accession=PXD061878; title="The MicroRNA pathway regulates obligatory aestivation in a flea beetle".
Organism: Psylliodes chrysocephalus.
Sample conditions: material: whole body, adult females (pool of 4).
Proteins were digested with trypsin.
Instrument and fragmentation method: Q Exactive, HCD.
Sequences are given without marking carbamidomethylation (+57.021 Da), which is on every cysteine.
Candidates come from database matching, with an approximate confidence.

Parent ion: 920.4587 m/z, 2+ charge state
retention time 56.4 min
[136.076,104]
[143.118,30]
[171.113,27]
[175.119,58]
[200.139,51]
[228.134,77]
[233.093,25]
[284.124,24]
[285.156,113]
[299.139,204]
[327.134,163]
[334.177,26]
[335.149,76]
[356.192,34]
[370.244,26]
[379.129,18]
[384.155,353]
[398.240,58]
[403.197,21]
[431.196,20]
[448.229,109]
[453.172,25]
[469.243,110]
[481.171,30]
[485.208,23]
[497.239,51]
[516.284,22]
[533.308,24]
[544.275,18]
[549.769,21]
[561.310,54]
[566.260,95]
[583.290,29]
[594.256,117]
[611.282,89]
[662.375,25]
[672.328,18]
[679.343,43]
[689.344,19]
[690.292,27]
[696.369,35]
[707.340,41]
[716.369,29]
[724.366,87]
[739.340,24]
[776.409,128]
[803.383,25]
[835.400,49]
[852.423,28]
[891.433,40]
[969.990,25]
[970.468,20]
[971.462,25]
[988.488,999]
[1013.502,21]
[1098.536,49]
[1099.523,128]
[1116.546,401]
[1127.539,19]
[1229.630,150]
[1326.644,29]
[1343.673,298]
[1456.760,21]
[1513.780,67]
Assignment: YYGINIQPDNTIICR
Match confidence: 0.99
Close rivals: none close
Mods: only the fixed ones | Monoisotopic mass: 1838.8985 Da | Bond coverage: 11 of 14 | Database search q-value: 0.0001 | Source protein: 1,4-alpha-glucan branching enzyme (PSYICH_LOCUS12677, A0A9P0GJT3) | Neutral mass: 1838.903 Da | Residues whose order the peaks leave open: N10-I12
Ion assignments:
175.119 y1
335.149 y2
448.229 y3
776.409 y6
891.433 y7
988.488 y8
1116.546 y9
1229.630 y10
1343.673 y11
1456.760 y12
1513.780 y13
327.134 b2
384.155 b3
497.239 b4
611.282 b5
724.366 b6
852.423 b7
970.468 y8-H2O
971.462 y8-NH3
1098.536 y9-H2O
1099.523 y9-NH3
549.769 y9-H2O 2+
1326.644 y11-NH3
594.256 b5-NH3
707.340 b6-NH3
835.400 b7-NH3
299.139 a2
469.243 a4
583.290 a5
696.369 a6
143.118 internal GI-CO
171.113 internal GI
200.139 internal IN-CO
228.134 internal IN
285.156 internal GIN
334.177 internal YGI
356.192 internal NIQ
398.240 internal GINI
136.076 immonium Y